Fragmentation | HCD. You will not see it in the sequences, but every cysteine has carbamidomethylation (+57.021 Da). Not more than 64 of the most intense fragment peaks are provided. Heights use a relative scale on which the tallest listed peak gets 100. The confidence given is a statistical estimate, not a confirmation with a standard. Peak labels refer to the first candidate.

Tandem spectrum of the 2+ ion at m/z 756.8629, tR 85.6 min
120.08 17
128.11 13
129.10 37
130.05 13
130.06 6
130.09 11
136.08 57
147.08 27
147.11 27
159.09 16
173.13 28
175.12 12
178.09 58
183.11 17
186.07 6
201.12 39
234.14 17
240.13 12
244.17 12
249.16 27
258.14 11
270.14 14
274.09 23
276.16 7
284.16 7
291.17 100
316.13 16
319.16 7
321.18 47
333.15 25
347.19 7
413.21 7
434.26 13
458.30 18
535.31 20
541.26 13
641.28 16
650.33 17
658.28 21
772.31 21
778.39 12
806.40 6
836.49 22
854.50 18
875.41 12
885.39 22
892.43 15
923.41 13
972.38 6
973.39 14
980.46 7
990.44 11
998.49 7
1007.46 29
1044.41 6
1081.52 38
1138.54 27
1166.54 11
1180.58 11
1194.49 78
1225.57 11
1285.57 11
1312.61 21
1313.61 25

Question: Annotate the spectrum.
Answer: {"y1": 147.08, "y2": 333.15, "y5": 658.28, "y6": 772.31, "y7": 885.39, "y9": 1081.52, "y9(2+)": 541.26, "y10": 1138.54, "y11": 1225.57, "y12": 1312.61, "b2": 201.12, "b12": 1180.58, "y1-NH3": 130.05, "y2-NH3": 316.13, "b2-H2O": 183.11, "b3-H2O": 270.14, "a2": 173.13, "immonium W": 159.09, "y12+i": 1313.61}

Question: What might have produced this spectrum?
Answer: VTSSGPVINHGMWQ
P(correct): 0.99
Not ruled out: -

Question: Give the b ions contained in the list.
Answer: b2 and b12.

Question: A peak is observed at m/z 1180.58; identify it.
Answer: m/z: 1180.58 | Ion: b12 | Description: the first 12 residues (VTSSGPVINHGM), charge 1+

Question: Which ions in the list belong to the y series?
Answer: y1, y2, y5, y6, y7, y9, y10, y11 and y12.

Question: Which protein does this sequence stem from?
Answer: Growth arrest-specific protein 6 (GAS6, Q14393), residues 367 to 380.